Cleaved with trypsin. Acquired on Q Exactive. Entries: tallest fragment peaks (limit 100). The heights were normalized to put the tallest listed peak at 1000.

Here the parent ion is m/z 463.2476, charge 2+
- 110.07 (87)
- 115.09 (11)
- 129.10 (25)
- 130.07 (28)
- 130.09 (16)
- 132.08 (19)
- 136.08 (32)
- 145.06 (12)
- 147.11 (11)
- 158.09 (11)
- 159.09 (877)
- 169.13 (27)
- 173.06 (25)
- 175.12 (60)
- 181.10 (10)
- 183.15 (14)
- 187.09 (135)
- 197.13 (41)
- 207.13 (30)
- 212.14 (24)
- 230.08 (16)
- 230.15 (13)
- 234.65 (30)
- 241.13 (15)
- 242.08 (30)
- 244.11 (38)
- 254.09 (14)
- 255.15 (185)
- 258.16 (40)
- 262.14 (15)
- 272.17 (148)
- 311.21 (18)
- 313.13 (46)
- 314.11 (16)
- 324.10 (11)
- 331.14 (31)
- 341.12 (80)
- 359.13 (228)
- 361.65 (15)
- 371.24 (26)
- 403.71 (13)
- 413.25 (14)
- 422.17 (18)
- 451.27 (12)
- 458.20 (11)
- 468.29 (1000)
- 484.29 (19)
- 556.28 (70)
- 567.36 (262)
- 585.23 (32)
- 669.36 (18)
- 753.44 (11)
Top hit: DGWVPVPR
ID confidence: 0.99
Mods: none
Error: -1.2 ppm
Explained intensity: 78%
Bond coverage: 6 of 7
Order not shown by the fragments: D1-G2
Assigned peaks: 175.12 [y1], 272.17 [y2], 371.24 [y3], 468.29 [y4], 234.65 [y4++], 567.36 [y5], 753.44 [y6], 173.06 [b2], 359.13 [b3], 458.20 [b4], 158.09 [y1-NH3], 255.15 [y2-NH3], 451.27 [y4-NH3], 341.12 [b3-H2O], 145.06 [a2], 331.14 [a3], 169.13 [internal-VP-CO], 197.13 [internal-VP], 244.11 [internal-GW], 159.09 [imm(W)]